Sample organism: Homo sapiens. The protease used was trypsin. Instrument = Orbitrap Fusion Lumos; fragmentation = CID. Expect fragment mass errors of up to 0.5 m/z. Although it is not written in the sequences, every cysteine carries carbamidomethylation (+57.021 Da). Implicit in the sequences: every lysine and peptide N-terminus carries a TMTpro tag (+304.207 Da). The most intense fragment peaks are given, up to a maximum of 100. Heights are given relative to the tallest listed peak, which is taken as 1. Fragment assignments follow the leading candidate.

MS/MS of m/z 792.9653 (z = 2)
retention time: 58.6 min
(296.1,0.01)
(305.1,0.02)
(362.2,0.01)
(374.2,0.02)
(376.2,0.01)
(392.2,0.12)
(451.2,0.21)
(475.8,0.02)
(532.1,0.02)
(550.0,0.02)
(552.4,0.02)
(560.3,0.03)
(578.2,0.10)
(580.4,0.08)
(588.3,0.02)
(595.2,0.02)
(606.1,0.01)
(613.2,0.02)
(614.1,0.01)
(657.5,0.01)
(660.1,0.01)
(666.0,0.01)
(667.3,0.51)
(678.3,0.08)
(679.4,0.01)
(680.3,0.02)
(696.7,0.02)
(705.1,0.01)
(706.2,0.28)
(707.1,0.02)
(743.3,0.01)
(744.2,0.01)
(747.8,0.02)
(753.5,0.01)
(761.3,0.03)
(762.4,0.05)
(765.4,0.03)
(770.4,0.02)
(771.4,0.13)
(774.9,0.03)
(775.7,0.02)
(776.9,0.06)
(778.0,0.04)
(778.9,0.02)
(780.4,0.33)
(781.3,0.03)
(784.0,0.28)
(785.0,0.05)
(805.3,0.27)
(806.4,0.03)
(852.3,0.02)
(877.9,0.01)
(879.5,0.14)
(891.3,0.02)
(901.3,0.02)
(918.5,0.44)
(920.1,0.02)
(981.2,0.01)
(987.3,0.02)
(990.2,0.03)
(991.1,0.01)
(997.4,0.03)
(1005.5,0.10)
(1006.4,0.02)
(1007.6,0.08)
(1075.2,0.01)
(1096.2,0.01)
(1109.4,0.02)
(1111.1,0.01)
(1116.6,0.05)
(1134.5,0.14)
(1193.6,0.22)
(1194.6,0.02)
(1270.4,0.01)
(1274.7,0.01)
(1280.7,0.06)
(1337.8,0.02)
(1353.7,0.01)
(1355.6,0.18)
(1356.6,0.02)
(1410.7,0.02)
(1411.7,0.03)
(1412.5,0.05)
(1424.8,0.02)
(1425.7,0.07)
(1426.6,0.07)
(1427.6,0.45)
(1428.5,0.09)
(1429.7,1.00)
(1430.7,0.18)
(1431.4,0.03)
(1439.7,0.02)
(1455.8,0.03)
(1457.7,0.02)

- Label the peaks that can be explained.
  451.2 -> y1 +K, 580.4 -> y2 +E, 667.3 -> y3 +S, 780.4 -> y4 +I, 879.5 -> y5 +V, 1007.6 -> y6 +Q, 1193.6 -> y7 +W, 392.2 -> b1 +S, 578.2 -> b2 +W, 706.2 -> b3 +Q, 805.3 -> b4 +V, 918.5 -> b5 +I, 1005.5 -> b6 +S, 1134.5 -> b7 +E, 762.4 -> y4-H2O, 588.3 -> y7-H2O(2+), 560.3 -> b2-H2O, 1116.6 -> b7-H2O, 678.3 -> a3, 784.0 -> precursor-H2O(2+), 707.1 -> b3 isotope, 781.3 -> y4 isotope, 806.4 -> b4 isotope, 1006.4 -> b6 isotope, 1194.6 -> y7 isotope

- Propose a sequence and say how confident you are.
  1) SWQVISEK | 99%

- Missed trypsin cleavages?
  None present.

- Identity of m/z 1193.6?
  m/z 1193.6 is due to y7, that is, the last 7 residues (WQVISEK), charge 1+.